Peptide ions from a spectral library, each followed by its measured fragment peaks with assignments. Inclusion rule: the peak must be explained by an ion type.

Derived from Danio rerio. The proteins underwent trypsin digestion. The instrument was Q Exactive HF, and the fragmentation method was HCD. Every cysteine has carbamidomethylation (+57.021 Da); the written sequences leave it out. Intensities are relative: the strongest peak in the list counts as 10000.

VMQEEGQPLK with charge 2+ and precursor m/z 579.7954
BEGIN PEAKS
- 147.113 <1416> y1
- 203.121 <10000> a2
- 231.116 <3474> b2
- 260.104 <1927> int(MQ)
- 357.249 <6685> y3
- 359.170 <1129> b3
- 455.734 <4670> y8-H2O^2
- 464.741 <844> y8^2
- 542.327 <2734> y5
- 671.371 <3062> y6
- 800.412 <6064> y7
- 910.454 <1422> y8-H2O
- 911.445 <5386> y8-NH3
- 928.476 <5117> y8
- 1059.510 <1212> y9
END PEAKS
Est. probability: 99%

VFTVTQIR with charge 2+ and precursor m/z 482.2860
BEGIN PEAKS
- 175.120 <1298> y1
- 219.150 <5342> a2
- 247.143 <2325> b2
- 288.205 <677> y2
- 330.180 <909> b3-H2O
- 348.191 <657> b3
- 350.214 <1154> y6-H2O^2
- 423.745 <1176> y7-H2O^2
- 517.310 <3958> y4
- 616.381 <2394> y5
- 717.427 <10000> y6
- 846.483 <912> y7-H2O
- 864.492 <1685> y7
END PEAKS
Est. probability: 99%

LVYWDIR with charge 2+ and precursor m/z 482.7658
BEGIN PEAKS
- 175.119 <2279> y1
- 185.165 <8403> a2
- 213.160 <2575> b2
- 288.202 <9632> y2
- 403.229 <2380> y3
- 589.312 <2726> y4
- 752.372 <10000> y5
- 851.441 <3181> y6
END PEAKS
Est. probability: 99%

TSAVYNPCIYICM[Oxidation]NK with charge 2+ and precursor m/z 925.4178
BEGIN PEAKS
- 171.076 <965> b2-H2O
- 242.114 <4365> b3-H2O
- 260.123 <3838> b3
- 331.198 <1886> a4
- 341.180 <1130> b4-H2O
- 359.194 <3113> b4
- 568.218 <2688> y4
- 607.771 <2739> y9^2
- 681.305 <1153> y5
- 844.373 <2659> y6
- 1150.536 <2974> y9-CH4SO
- 1214.528 <10000> y9
- 1328.575 <1896> y10
- 1491.642 <2642> y11
END PEAKS
Est. probability: 99%